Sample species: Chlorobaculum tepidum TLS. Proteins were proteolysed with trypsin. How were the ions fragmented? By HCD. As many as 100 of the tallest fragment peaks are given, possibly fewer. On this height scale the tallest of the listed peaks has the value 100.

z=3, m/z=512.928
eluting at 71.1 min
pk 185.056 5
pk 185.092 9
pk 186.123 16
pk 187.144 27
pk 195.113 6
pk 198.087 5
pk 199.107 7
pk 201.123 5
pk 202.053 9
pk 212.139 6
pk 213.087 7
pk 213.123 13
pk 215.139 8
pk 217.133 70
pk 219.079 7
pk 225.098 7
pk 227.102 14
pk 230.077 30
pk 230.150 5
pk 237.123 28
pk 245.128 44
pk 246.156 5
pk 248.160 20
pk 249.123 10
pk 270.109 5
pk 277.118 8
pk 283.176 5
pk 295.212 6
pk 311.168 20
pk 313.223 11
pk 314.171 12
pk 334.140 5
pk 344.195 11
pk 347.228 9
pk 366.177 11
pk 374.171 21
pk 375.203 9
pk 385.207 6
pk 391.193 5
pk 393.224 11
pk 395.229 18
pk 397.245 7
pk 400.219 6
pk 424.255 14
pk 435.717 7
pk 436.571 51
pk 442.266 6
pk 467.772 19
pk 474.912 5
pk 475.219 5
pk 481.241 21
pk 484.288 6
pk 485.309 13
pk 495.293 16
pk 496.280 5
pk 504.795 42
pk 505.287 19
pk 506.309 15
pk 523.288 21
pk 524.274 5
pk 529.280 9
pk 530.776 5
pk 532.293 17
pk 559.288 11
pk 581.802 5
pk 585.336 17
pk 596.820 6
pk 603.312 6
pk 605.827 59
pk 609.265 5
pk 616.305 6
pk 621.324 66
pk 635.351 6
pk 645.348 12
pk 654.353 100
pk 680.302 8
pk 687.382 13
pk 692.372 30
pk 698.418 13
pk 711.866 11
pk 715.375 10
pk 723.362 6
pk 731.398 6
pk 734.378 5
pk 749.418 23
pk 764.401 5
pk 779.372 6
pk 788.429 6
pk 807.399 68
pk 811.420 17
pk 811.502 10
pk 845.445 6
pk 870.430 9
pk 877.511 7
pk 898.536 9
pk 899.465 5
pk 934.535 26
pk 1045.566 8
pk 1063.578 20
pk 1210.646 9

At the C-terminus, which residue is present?
It is lysine (K).

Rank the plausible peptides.
GGDPFEGKKPEFTK (confident, 99%)

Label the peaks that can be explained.
mz,ion
654.35,y11^2
621.32,y5
605.83,y10^2
436.57,y11^3
230.08,b3
934.54,y8
749.42,y6
374.17,internal PFE
523.29,y9-H2O^2
248.16,y2
1063.58,y9
311.17,y5^2
467.77,y8^2
395.23,y3
532.29,y9^2
687.38,internal PFEGKK
645.35,y11-H2O^2
559.29,internal PFEGK
711.87,y12^2
1210.65,y10
1045.57,y9-H2O
877.51,y7
596.82,y10-H2O^2
603.31,y5-H2O
230.15,y2-H2O
524.27,y4
270.11,internal GDP
475.22,internal PEFT
474.91,y12^3
334.14,internal FEG